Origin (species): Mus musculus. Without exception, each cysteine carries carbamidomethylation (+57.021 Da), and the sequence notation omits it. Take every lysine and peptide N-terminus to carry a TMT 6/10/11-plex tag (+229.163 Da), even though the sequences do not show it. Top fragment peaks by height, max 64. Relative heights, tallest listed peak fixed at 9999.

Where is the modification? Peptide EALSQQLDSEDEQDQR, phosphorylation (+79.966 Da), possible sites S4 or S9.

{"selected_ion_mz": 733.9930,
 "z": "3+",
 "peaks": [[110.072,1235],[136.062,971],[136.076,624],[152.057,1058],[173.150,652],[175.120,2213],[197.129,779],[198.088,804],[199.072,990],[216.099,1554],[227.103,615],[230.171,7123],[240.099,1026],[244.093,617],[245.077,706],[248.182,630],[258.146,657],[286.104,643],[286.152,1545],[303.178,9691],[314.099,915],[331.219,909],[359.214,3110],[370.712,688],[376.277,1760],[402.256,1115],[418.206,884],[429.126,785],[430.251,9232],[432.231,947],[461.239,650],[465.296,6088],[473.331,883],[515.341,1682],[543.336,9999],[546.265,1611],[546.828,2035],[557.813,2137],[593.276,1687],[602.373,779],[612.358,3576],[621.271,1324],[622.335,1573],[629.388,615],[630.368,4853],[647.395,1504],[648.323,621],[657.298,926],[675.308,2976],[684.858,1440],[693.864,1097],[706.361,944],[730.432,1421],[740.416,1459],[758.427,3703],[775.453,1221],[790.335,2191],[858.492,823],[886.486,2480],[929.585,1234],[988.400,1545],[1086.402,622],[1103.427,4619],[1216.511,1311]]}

The peptide is EALSQQLDS[Phospho]EDEQDQR; the site is S9. There is a fit between b4 at 630.368, b5 at 758.427 and b6 at 886.486 and S9, and none between b4 at 630.368, b5 at 758.427 and b6 at 886.486 and S4.

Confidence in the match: firm, 99%
Annotated peaks: y1 175.12 | y2 303.18 | y3 418.21 | y4 546.27 | y5 675.31 | y6 790.34 | b1 359.21 | b2 430.25 | b3 543.34 | b4 630.37 | b5 758.43 | b6 886.49 | y2-17 286.15 | y5-18 657.30 | y8-98 988.40 | y9-98 1103.43 | y10-98 1216.51 | b4-18 612.36 | b5-18 740.42 | a1 331.22 | a2 402.26 | a3 515.34 | a4 602.37 | a5 730.43 | a6 858.49 | SQ-18 internal 198.09 | SQ internal 216.10 | QD internal 244.09 | ED internal 245.08 | tag ion 230.17